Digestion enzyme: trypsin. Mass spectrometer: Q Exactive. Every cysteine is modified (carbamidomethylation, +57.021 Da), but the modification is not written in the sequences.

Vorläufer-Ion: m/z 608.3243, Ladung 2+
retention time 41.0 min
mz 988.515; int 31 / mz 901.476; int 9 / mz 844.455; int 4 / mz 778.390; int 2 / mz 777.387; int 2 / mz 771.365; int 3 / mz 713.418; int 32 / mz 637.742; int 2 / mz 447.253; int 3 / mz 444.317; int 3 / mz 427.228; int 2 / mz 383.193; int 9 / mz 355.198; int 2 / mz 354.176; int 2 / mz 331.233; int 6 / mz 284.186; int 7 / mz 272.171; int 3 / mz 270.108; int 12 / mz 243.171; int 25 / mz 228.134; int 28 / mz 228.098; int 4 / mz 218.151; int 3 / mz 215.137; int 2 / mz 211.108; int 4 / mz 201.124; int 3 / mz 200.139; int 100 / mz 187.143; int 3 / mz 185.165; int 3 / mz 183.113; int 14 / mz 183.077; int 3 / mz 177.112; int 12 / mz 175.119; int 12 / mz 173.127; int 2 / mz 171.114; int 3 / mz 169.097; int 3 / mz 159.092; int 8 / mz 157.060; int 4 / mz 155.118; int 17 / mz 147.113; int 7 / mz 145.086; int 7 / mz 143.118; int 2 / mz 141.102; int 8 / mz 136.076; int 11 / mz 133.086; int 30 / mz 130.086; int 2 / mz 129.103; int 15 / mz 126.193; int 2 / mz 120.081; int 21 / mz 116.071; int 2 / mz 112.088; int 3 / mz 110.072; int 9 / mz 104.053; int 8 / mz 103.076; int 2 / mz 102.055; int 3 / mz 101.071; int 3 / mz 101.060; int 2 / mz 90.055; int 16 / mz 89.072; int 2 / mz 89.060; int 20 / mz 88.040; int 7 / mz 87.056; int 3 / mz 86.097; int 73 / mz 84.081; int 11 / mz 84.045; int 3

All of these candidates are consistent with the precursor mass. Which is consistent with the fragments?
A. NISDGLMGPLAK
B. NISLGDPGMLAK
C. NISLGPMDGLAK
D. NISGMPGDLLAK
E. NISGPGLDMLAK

D, peptide NISGMPGDLLAK. The counts of b and y ions that match are 6 for A, 6 for B, 6 for C, 9 for D and 7 for E.

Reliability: 0.99
Fragment annotation:
imm K-NH3 84.081
imm L/I 86.097
a1+ 87.056
imm D 88.040
imm M 104.053
y1-H2O+ 129.103
y1-NH3+ 130.086
y1+ 147.113
a2+ 200.139
y2-NH3+ 201.124
b2-NH3+ 211.108
y2+ 218.151
b2+ 228.134
int PGD 270.108
y3+ 331.233
b4-H2O+ 354.176
int PGDL 383.193
y4+ 444.317
y7+ 713.418
y8+ 844.455
y9+ 901.476
y10+ 988.515